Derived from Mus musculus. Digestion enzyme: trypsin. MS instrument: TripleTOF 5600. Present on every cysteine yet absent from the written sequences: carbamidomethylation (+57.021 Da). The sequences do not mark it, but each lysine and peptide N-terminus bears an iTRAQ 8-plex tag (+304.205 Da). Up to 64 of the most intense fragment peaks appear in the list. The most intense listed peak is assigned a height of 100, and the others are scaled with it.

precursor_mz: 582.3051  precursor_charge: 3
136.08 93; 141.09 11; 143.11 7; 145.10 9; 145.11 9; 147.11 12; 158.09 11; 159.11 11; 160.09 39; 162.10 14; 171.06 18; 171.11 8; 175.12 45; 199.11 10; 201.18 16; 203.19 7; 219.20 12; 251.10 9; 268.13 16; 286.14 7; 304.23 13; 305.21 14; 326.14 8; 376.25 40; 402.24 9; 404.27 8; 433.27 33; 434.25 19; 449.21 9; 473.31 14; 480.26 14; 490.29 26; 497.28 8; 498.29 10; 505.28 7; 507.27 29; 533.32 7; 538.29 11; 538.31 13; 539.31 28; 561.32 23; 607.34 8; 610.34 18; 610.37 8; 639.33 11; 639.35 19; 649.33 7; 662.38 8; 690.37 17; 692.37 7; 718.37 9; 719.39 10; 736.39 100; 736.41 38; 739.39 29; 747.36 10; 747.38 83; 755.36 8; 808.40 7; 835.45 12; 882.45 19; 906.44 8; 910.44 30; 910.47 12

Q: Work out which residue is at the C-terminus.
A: R (arginine).

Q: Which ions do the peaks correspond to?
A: 136.08: immonium Y, 158.09: y1-NH3, 175.12: y1, 199.11: int(PT), 251.10: int(SY), 305.21: whole tag, 433.27: b1, 434.25: y3-NH3, 490.29: b2, 533.32: a3, 538.31: y4, 561.32: b3, 639.35: y5, 690.37: b4, 718.37: y6-H2O, 719.39: a5, 736.39: y6, 747.38: b5, 835.45: y7, 882.45: a6, 910.47: b6

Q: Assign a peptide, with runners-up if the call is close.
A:
  QGAEGYVPTSYLR - 99%

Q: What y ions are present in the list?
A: y1, y4, y5, y6 and y7.

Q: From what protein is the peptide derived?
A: Cdc42-interacting protein 4 (Trip10, Q8CJ53), residues 587 to 599.